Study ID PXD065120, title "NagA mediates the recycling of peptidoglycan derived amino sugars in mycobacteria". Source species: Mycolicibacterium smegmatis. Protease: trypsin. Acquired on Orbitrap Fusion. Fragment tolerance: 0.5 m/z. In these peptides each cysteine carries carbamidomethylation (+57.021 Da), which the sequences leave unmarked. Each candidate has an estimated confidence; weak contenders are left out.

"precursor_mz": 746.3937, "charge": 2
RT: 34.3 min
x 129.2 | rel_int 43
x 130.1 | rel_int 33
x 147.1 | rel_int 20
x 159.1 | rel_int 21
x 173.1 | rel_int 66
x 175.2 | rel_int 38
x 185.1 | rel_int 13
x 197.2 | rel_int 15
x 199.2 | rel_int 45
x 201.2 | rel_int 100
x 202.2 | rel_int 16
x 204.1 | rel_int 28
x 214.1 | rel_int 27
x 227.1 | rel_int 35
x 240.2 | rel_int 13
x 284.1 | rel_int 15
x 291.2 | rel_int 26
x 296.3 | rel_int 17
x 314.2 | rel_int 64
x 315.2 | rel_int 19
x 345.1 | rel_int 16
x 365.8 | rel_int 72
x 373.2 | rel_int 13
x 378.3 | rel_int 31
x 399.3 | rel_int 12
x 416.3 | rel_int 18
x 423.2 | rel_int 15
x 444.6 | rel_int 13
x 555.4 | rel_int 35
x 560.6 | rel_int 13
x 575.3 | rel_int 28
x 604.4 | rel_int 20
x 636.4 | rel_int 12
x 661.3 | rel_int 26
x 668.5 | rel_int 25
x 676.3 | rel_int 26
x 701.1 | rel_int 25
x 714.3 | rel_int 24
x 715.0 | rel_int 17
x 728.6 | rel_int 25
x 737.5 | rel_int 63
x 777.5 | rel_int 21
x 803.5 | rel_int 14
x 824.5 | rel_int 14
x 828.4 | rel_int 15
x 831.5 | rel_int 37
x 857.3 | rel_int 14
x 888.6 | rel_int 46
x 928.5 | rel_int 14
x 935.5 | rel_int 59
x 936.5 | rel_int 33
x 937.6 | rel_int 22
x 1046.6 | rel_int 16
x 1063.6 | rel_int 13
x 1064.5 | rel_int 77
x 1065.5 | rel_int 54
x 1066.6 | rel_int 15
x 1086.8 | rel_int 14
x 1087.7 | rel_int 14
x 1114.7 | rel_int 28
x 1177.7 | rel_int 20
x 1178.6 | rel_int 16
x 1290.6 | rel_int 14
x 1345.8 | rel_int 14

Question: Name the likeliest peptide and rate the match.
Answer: GRVIEIYGPESSGK (confidence 99%)

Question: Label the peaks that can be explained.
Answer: 147.1: y(1), 204.1: y(2), 291.2: y(3), 378.3: y(4), 604.4: y(6), 661.3: y(7), 824.5: y(8), 1066.6: y(10), 214.1: b(2), 555.4: b(5), 668.5: b(6), 831.5: b(7), 416.3: b(7)^2+, 888.6: b(8), 1114.7: b(10), 1345.8: b(13), 129.2: y(1)-H2O, 197.2: b(2)-NH3, 296.3: b(3)-NH3, 803.5: a(7), 737.5: prec-H2O^2+

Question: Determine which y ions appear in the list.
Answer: y1, y2, y3, y4, y6, y7, y8 and y10.

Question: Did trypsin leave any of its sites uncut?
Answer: missed=1; after R2.

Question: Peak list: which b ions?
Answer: b2, b5, b6, b7, b8, b10 and b13.

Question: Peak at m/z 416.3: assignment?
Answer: The ion observed at m/z 416.3 is b(7)^2+. It represents the first 7 residues (GRVIEIY), charge 2+.